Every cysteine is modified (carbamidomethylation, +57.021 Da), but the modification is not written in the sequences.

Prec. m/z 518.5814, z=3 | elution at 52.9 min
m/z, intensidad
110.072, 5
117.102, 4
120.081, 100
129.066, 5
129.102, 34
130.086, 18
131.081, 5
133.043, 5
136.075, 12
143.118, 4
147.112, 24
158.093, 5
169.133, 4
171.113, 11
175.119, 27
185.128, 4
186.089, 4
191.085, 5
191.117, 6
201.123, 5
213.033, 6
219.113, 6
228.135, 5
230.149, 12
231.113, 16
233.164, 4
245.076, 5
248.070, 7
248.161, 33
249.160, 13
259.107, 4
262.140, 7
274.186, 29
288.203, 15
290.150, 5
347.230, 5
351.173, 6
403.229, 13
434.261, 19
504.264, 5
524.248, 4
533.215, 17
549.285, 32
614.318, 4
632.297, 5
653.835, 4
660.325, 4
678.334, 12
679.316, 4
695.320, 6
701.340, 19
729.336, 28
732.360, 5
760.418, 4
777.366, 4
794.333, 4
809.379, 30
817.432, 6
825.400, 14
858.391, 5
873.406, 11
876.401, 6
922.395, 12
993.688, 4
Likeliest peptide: SCERPVFEN(deam)SVTK
Posterior probability: 99%
Modified residues: deamidation on N9; Calculated monoisotopic mass: 1552.7192 Da; Precursor error: +2.1 ppm; Bond coverage: 9 of 12; Observed mass: 1552.722 Da
Peak identities: {"imm. F": 120.081, "y1-H2O": 129.102, "y1-NH3": 130.086, "imm. C(cam)": 133.043, "y1": 147.112, "VT internal": 201.123, "y2-H2O": 230.149, "EN(deam) internal": 245.076, "b2": 248.070, "y2": 248.161, "y3": 347.230, "y4": 434.261, "b4": 533.215, "y5": 549.285, "y11^2": 653.835, "y6-H2O": 660.325, "y6": 678.334, "a6": 701.340, "b6": 729.336, "precursor^2": 777.366, "y7": 825.400, "b7-H2O": 858.391, "b7": 876.401}

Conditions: Digestion enzyme: trypsin. Spectrometer: Q Exactive Plus.